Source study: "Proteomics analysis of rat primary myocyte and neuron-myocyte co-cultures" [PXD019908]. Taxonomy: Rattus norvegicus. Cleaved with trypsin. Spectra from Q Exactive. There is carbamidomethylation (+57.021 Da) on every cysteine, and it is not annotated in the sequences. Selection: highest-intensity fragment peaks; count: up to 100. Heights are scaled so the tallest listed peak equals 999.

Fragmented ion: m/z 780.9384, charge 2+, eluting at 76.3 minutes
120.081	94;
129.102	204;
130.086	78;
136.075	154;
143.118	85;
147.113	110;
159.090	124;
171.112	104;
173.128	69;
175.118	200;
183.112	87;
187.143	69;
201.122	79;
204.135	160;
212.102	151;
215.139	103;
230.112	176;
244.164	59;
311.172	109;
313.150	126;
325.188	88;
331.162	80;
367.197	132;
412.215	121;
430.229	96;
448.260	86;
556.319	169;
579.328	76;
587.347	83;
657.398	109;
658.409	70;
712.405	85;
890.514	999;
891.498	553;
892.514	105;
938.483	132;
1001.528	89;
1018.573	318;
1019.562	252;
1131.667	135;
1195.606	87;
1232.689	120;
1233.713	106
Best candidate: VTQTLQPTLYQIR (secure)
Formula: C70H117N19O21; Theoretical neutral mass: 1559.8671 Da; Error: -3.1 ppm; Share of listed intensity explained: 52%; Bonds covered: 7 of 12; Precursor neutral mass: 1559.862 Da; Residues whose order the peaks leave open: V1-T2, P7-L9, Y10-I12
Labelled peaks:
890.514 → y7
1018.573 → y8
175.118 → y1
230.112 → internal TQ
136.075 → imm(Y)
212.102 → internal TQ-H2O
1131.667 → y9
313.150 → internal TQT-H2O
412.215 → b4-H2O
1232.689 → y10
311.172 → b3-H2O
215.139 → internal TL
430.229 → b4
1001.528 → y8-NH3
183.112 → b2-H2O
331.162 → internal TQT
201.122 → b2
579.328 → y4
187.143 → internal TL-CO
173.128 → a2